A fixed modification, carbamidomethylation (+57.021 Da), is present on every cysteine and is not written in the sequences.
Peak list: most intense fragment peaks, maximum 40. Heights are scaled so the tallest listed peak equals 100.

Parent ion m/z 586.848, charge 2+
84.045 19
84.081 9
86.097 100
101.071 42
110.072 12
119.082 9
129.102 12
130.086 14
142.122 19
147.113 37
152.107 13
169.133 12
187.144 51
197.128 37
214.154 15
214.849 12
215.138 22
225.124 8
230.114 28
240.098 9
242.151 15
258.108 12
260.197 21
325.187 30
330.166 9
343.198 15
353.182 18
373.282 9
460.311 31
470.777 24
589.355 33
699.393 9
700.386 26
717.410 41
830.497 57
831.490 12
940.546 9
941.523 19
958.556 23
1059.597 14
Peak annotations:
84.045	immonium E-H2O
84.081	immonium K-NH3
86.097	immonium L/I
101.071	immonium Q
129.102	y1-H2O
130.086	y1-NH3
147.113	y1
187.144	a2
197.128	b2-H2O
214.154	internal-QL-CO
215.138	b2
230.114	internal-TQ
240.098	internal-QE-H2O
242.151	internal-QL
258.108	internal-QE
260.197	y2
325.187	b3-H2O
330.166	internal-ESL
343.198	b3
373.282	y3
460.311	y4
470.777	y8-H2O++
589.355	y5
699.393	y6-H2O
700.386	y6-NH3
717.410	y6
830.497	y7
940.546	y8-H2O
941.523	y8-NH3
958.556	y8
1059.597	y9
Match: LTQLQESLLK
Conf.: 0.99
Close rivals: none in contention
Modifications: none; Chemical formula: C52H93N13O17; Monoisotopic mass: 1171.6812 Da; Share of listed intensity explained: 87%; Bond coverage: 9 of 9; Protein: S-arrestin (Sag, P20443); Residues: 101-110; Protein's organism: Mus musculus; Residues whose order the peaks leave open: none

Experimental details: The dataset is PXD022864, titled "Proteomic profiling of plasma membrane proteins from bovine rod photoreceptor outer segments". Species listed for the study: Bos taurus and Mus musculus. Proteins digested with trypsin/LysC on paramagnetic beads; retinal sections dissolved in SDS/Tris; C18 trap and HSS T3 column, 90 min gradient; Q Exactive HF DDA, positive mode. Experimental condition: material: retina serial section; section number: 3. The proteins had been digested by trypsin. Fragmentation was carried out by HCD, with Q Exactive HF as the instrument.